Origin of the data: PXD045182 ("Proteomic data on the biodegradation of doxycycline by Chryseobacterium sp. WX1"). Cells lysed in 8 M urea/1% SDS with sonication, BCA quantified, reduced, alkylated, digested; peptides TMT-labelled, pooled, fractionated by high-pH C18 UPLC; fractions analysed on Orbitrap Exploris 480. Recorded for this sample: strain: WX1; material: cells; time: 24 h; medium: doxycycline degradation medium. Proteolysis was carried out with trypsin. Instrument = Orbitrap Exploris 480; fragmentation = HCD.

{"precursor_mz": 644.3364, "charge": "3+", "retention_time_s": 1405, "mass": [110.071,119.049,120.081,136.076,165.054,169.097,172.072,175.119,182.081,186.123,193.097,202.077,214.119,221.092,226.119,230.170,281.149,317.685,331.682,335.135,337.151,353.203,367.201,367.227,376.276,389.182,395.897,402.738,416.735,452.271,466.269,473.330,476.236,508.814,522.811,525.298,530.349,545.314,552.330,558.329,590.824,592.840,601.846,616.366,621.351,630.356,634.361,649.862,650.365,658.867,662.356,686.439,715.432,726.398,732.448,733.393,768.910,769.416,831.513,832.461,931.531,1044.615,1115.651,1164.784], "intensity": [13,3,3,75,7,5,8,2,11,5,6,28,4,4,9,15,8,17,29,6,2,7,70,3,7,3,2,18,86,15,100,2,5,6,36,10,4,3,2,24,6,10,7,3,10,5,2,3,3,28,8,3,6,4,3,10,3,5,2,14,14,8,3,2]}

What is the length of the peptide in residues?
Length: 17 residues.

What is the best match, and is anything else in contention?
[+229.1629]-HSAHAVVIASGGYGNVY (confidence 0.99)

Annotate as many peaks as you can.
110.071 (H immonium), 136.076 (Y immonium), 172.072 (internal GN), 182.081 (y1), 186.123 (internal NV-CO), 193.097 (internal GY-CO), 214.119 (internal NV), 221.092 (internal GY), 230.170 (cleaved tag), 281.149 (y2), 331.682 (b4++), 335.135 (internal YGN), 367.201 (b5++), 367.227 (b1), 416.735 (b6++), 466.269 (b7++), 522.811 (b8++), 525.298 (b3), 558.329 (b9++), 592.840 (b10-H2O++), 601.846 (b10++), 621.351 (b11-H2O++), 630.356 (b11++), 634.361 (a4), 649.862 (b12-H2O++), 650.365 (b12-H2O++ isotope), 658.867 (b12++), 662.356 (b4), 733.393 (b5), 768.910 (b14++), 769.416 (b14++ isotope), 832.461 (b6), 931.531 (b7), 1044.615 (b8), 1115.651 (b9)

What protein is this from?
succinate dehydrogenase (EG352_12545, A0AAD0YW49, Chryseobacterium indologenes), residues 218 to 234 (other genes whose proteins hold it: 4).

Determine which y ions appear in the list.
y1 and y2.

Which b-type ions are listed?
b1, b3, b4, b5, b6, b7, b8, b9, b10, b11, b12 and b14.